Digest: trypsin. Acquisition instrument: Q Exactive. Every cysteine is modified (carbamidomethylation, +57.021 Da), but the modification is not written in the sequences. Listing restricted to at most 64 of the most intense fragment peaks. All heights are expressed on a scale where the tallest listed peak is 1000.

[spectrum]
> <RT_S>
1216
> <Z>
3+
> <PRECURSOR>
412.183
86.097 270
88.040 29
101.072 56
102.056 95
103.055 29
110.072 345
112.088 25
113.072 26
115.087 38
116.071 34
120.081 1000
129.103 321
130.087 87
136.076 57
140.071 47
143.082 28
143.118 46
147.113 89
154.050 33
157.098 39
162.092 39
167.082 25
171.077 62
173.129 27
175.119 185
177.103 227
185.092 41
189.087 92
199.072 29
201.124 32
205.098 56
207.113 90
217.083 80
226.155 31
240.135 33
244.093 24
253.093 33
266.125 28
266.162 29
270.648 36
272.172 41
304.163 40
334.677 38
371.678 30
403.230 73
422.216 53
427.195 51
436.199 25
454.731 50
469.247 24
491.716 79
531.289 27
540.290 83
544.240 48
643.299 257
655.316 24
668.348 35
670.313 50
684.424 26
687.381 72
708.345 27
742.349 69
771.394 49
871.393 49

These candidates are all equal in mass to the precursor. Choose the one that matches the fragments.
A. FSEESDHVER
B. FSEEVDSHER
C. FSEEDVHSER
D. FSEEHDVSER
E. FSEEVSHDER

A
Matching b and y ions: 11 for A, 7 for B, 7 for C, 7 for D and 7 for E.

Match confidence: 99%
Ion assignments: 88.040 immonium D, 102.056 immonium E, 110.072 immonium H, 112.088 immonium R-NH3, 120.081 immonium F, 175.119 y1, 189.087 SE-CO internal, 199.072 SE-H2O internal, 207.113 a2, 217.083 SE internal, 253.093 DH internal, 270.648 y4++, 304.163 y2, 371.678 y6++, 403.230 y3, 427.195 y7-H2O++, 436.199 y7++, 491.716 y8-H2O++, 540.290 y4, 544.240 y9++, 655.316 y5, 742.349 y6, 871.393 y7